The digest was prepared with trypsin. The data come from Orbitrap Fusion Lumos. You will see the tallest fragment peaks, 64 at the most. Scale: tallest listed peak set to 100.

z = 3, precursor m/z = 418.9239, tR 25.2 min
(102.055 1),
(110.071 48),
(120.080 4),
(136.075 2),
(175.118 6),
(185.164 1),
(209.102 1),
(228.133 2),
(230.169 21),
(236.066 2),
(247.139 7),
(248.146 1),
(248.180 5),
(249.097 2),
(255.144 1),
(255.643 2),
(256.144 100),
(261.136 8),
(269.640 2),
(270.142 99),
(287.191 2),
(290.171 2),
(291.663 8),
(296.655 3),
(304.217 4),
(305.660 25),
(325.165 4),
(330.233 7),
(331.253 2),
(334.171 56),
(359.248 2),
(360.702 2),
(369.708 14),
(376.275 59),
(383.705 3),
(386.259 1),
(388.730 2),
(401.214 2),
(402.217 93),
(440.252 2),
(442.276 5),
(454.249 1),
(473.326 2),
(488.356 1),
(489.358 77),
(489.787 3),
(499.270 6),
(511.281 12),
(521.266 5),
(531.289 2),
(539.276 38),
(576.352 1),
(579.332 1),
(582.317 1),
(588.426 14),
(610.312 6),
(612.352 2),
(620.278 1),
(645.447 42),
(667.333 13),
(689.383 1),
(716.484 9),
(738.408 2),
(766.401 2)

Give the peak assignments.
270.142 (b3++); 402.217 (b2); 489.358 (y2); 376.275 (y1); 334.171 (b5++); 110.071 (imm(H)); 645.447 (y4); 539.276 (b3); 305.660 (b4++); 230.169 (intact tag); 588.426 (y3); 667.333 (b5); 511.281 (a3); 716.484 (y5); 261.136 (b3-H2O++); 610.312 (b4); 521.266 (b3-H2O); 325.165 (b5-H2O++); 383.705 (b6++); 296.655 (b4-H2O++); 766.401 (b6); 738.408 (a6); 228.133 (internal-AGV); 359.248 (y1-NH3); 287.191 (b1); 582.317 (a4); 209.102 (internal-HA)

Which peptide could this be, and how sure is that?
(+229.16)-GDHAGVLK(+229.16) 99%

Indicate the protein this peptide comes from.
Fascin (FSCN1, A0ABI7WIB9), residues 448 to 455.

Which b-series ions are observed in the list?
b1, b2, b3, b4, b5 and b6.